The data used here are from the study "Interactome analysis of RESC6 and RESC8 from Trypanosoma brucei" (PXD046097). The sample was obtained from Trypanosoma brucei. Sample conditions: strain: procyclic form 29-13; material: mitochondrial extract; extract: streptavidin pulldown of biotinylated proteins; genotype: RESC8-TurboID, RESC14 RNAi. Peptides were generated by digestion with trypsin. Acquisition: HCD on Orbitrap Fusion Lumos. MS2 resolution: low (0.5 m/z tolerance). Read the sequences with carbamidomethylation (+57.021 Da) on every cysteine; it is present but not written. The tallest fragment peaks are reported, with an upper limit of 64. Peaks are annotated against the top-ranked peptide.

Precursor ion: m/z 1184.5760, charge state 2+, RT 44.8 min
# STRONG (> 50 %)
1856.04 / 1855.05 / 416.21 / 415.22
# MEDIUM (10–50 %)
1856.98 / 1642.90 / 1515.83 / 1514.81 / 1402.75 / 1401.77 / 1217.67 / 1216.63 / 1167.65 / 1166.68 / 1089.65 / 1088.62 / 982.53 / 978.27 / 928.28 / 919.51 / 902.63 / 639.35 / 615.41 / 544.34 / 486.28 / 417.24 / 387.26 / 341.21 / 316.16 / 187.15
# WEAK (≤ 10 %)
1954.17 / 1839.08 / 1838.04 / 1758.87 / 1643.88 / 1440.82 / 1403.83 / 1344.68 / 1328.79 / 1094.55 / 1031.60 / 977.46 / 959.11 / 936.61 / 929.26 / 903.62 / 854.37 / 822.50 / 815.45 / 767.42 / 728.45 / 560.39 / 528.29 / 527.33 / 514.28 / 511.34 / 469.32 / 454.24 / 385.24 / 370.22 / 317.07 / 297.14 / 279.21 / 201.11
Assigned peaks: 416.21 (y4+) | 544.34 (y5+) | 615.41 (y6+) | 728.45 (y7+) | 815.45 (y8+) | 902.63 (y9+) | 1031.60 (y10+) | 1088.62 (y11+) | 1216.63 (y12+) | 1344.68 (y13+) | 1401.77 (y14+) | 1514.81 (y15+) | 1642.90 (y16+) | 1855.05 (y18+) | 928.28 (y18++) | 1954.17 (y19+) | 977.46 (y19++) | 201.11 (b2+) | 316.16 (b3+) | 415.22 (b4+) | 514.28 (b5+) | 854.37 (b8+) | 527.33 (y5-NH3+) | 1838.04 (y18-NH3+) | 387.26 (a4+) | 486.28 (a5+) | 417.24 (y4+ M+1) | 903.62 (y9+ M+1) | 1089.65 (y11+ M+1) | 1217.67 (y12+ M+1) | 1402.75 (y14+ M+1) | 1515.83 (y15+ M+1) | 1643.88 (y16+ M+1) | 1839.08 (y18-NH3+ M+1) | 1856.04 (y18+ M+1)
Putative IDs: {"AEDVVPDQLGQQGESSLAQPSGR": "99%"}
PTMs: none | Elemental formula: C97H158N30O39 | Share of listed intensity explained: 74% | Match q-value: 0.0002 | Source protein: Uncharacterized protein (Tb07.28B13.90, Q57WI9) | Neutral mass: 2367.137 Da | Residues whose order the peaks leave open: A1-E2, P6-D7, P20-R23